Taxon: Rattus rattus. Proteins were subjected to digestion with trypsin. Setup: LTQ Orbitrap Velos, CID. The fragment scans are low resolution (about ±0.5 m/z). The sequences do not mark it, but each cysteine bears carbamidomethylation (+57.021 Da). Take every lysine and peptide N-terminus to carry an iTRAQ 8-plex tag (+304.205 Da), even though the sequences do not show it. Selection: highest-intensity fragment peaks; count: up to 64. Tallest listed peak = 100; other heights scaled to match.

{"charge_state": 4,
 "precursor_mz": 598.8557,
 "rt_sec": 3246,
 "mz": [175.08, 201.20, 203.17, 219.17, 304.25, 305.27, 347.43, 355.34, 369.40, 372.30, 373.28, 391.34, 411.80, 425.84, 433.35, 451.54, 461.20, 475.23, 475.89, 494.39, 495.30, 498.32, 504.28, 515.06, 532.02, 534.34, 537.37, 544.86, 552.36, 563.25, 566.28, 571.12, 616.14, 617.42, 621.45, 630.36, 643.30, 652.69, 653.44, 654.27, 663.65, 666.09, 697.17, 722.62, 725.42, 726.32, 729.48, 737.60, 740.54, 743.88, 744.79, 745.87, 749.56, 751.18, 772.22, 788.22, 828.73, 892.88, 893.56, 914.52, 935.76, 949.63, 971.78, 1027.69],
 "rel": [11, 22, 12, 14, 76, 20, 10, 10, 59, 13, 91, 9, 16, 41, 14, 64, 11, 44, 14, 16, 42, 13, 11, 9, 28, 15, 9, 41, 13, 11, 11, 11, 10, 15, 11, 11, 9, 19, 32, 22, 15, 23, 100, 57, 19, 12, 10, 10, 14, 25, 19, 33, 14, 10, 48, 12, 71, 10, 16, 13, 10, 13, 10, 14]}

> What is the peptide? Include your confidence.
#1 KLVILEGELERAEER, probability 0.99

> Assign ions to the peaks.
175.08	y1+
304.25	y2+
433.35	y3+
504.28	y4+
451.54	y7++
544.86	y9++
666.09	y11++
722.62	y12++
772.22	y13++
828.73	y14++
737.60	b1+
369.40	b1++
425.84	b2++
949.63	b3+
475.23	b3++
532.02	b4++
745.87	b8++
697.17	b13+++
643.30	y5-NH3+
971.78	b12-H2O++

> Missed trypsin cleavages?
2 missed, following K1 and R11.

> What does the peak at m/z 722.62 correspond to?
m/z 722.62 is identified as y12++, representing the last 12 residues (ILEGELERAEER), charge 2+.